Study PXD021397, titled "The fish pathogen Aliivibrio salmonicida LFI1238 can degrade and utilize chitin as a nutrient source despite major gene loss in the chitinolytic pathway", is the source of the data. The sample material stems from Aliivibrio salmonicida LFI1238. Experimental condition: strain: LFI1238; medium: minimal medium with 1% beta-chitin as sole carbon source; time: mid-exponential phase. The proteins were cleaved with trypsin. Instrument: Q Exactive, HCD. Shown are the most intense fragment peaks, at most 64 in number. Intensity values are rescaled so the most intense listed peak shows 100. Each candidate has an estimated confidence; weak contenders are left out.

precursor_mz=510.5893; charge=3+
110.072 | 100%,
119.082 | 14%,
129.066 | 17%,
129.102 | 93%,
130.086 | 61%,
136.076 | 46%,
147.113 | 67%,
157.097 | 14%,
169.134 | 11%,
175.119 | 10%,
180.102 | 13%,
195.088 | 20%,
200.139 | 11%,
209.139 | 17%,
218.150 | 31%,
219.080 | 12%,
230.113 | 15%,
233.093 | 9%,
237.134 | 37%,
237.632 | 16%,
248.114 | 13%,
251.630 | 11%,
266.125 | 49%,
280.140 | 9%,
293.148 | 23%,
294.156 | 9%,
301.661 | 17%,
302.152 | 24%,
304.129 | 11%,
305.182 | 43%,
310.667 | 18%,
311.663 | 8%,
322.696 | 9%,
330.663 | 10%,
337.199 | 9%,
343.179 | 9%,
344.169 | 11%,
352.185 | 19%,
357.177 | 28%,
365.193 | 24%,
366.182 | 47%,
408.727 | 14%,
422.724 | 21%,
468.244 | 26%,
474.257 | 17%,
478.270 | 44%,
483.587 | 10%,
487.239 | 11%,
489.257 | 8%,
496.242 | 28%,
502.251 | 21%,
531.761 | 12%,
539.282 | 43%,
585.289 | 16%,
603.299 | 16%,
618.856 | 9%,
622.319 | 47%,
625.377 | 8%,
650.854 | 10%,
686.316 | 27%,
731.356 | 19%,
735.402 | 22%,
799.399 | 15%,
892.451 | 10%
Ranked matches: {"AGHVHTQIM[Oxidation]AYSAK": "99%"}
Mods: oxidation on M9; Molecular formula: C66H104N20O20S; Mass error: +0.3 ppm; Share of listed intensity explained: 79%; Backbone bonds with an ion: 12 of 13; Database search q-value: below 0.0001; From protein: Delta-aminolevulinic acid dehydratase (hemB, B6EHB2); Residues: 191-204; Protein's organism: Aliivibrio salmonicida; Neutral mass: 1528.746 Da
Explained peaks: {"Imm-H": 110.072, "b2": 129.066, "y1-H2O": 129.102, "y1-NH3": 130.086, "Imm-Y": 136.076, "y1": 147.113, "int(GH)": 195.088, "y2-H2O": 200.139, "int(HV-CO)": 209.139, "y2": 218.150, "int(M[Oxidation]A)": 219.080, "int(TQ)": 230.113, "int(HV)": 237.134, "b3-H2O": 248.114, "b5++": 251.630, "b3": 266.125, "b6-H2O++": 293.148, "int(GHV)": 294.156, "b6++": 302.152, "y3": 305.182, "a4": 337.199, "b7-H2O++": 357.177, "b4": 365.193, "b7++": 366.182, "b8++": 422.724, "y4": 468.244, "a5": 474.257, "b9-H2O++": 487.239, "parent-CH4SO+++": 489.257, "b9++": 496.242, "b5": 502.251, "b10++": 531.761, "y5": 539.282, "b6-H2O": 585.289, "b6": 603.299, "y6-CH4SO": 622.319, "y6": 686.316, "b7": 731.356, "y7-CH4SO": 735.402, "y7": 799.399}